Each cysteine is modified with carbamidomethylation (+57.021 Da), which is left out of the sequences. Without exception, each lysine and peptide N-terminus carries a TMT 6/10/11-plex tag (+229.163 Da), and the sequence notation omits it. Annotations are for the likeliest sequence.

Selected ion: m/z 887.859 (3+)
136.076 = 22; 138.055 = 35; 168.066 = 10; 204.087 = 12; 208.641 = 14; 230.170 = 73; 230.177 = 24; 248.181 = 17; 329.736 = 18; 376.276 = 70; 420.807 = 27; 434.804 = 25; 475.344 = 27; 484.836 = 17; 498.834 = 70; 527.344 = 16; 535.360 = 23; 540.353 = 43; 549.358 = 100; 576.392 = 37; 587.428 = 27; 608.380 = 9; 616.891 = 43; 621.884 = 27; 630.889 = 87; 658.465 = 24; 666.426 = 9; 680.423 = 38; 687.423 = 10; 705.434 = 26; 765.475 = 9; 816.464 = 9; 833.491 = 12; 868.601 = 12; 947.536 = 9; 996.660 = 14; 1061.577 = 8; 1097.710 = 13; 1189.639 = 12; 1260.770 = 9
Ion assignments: 376.276 is y1 +K; 475.344 is y2 +V; 576.392 is y3 +T; 705.434 is y4 +E; 833.491 is y5 +Q; 947.536 is y6 +N; 1061.577 is y7 +N; 1189.639 is y9 +GA; 587.428 is b1 +K; 658.465 is b2 +A; 329.736 is b2++; 868.601 is b4 +PI; 434.804 is b4++; 996.660 is b5 +Q; 498.834 is b5++; 1097.710 is b6 +T; 549.358 is b6++; 1260.770 is b7 +Y; 630.889 is b7++; 680.423 is b8++ +V; 765.475 is b10++ +LG; 687.423 is y4-H2O; 816.464 is y5-NH3; 540.353 is b6-H2O++; 621.884 is b7-H2O++; 136.076 is imm. Y; 230.170 is whole tag
Interpretation: KAPIQTYVLGANNQETVK
Match probability: 0.99
Alternative assignments: nothing close
Modifications: only the fixed ones
Explained intensity: 77%
Bonds covered: 16 of 17
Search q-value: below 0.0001
Protein: CWF19-like protein 1 (CWF19L1, Q69YN2)
Location: 62-79
Organism: Homo sapiens

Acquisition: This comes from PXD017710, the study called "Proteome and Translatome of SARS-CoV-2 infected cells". Species of origin: Homo sapiens. Human cells were infected with SARS-CoV-2 and their proteome and translatome were profiled at 2, 6, 10 and 24 hours after infection. Samples were multiplexed with TMT labelling, with a bridge channel of control sample, and the pooled multiplex was fractionated by high-pH reversed-phase chromatography. Experimental condition: run type: fraction series; material: cells; fraction: 6. The peptides come from proteins digested with trypsin. Setup: Q Exactive HF, HCD.